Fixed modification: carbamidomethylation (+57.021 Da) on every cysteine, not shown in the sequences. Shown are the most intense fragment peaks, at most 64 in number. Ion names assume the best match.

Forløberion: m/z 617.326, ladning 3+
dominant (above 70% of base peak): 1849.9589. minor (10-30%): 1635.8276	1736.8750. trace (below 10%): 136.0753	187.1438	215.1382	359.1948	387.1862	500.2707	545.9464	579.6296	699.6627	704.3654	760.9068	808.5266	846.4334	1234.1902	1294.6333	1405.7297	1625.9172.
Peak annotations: y_12 1294.63 | y_13²⁺ 704.37 | y_14²⁺ 760.91 | y_15 1635.83 | y_15³⁺ 545.95 | y_16 1736.88 | y_16³⁺ 579.63 | b_2 215.14 | b_9²⁺ 500.27 | a_2 187.14 | parent 1849.96 | int(KEE) 387.19
Peptide: ITDIIGKEEGLGAENLR + a sodium ion in place of a proton (+21.982 Da) (site open)
How sure: 0.40
Measured neutral mass: 1848.956 Da

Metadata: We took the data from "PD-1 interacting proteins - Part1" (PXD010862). Sampled organism(s): Mus musculus. The study identifies proteins interacting with the coinhibitory receptor PD-1 in primary mouse CD4+ effector T cells by affinity purification of endogenously Twin-Strep-tagged PD-1 followed by mass spectrometry. Cells from PD-1-OST knock-in mice and from wild-type control mice were left unstimulated or treated with pervanadate for 2, 5 or 15 min, in three independent biological replicates. Short-term expanded CD4+ T cells were lysed in n-dodecyl-β-maltoside buffer. Affinity purification was on Strep-Tactin beads with D-biotin elution, then tryptic digestion. Analysis was on an Orbitrap Fusion Lumos using DDA HCD for the spectral library and SWATH-MS for quantification. The sample: material: CD4+ effector T cells; extract: Strep-Tactin affinity purification of PD-1 complexes. The digest was prepared with trypsin. The mass spectrometer was Orbitrap Fusion Lumos. Multiply charged fragments may be listed at their singly charged m/z, since the data were charge-deconvoluted.